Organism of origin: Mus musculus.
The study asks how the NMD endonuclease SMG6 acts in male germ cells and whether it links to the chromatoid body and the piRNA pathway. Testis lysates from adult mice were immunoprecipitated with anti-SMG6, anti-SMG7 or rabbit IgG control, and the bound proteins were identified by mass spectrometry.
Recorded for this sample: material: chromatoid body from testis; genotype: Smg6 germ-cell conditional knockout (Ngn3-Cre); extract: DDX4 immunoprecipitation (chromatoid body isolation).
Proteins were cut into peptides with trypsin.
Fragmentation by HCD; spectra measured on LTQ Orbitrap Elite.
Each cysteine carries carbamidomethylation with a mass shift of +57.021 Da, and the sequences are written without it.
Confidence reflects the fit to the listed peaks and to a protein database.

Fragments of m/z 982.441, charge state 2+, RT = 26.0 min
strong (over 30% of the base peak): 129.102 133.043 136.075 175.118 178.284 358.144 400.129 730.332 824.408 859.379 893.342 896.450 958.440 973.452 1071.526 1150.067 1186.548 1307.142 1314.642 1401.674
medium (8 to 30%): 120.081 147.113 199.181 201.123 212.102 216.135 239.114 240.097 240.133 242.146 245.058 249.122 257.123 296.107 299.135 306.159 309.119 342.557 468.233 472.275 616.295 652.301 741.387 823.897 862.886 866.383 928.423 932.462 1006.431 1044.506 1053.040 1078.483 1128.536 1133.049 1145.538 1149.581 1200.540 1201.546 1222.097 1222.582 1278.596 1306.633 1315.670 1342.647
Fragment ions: 400.129 = b3, 1186.548 = y9, 958.440 = y7, 893.342 = b7, 1071.526 = y8, 1401.674 = y11, 859.379 = y6, 175.118 = y1, 730.332 = y5, 1314.642 = y10, 133.043 = immonium C(cam), 136.075 = immonium Y, 1006.431 = b8, 240.097 = b2, 120.081 = immonium F, 616.295 = y4, 862.886 = y13^2+, 216.135 = internal-SK, 212.102 = a2, 306.159 = y2
Proposed peptide: [Gln->pyro-Glu]-QQCYSKDIVENYFMR
Conf.: secure
Modified residues: cyclisation to pyroglutamate on the N-terminus
Matched intensity: 46%
Backbone bonds with an ion: 12 of 14
Species: Mus musculus
Neutral mass: 1962.867 Da
Order taken from the database: Q1-Q2, Y12-F13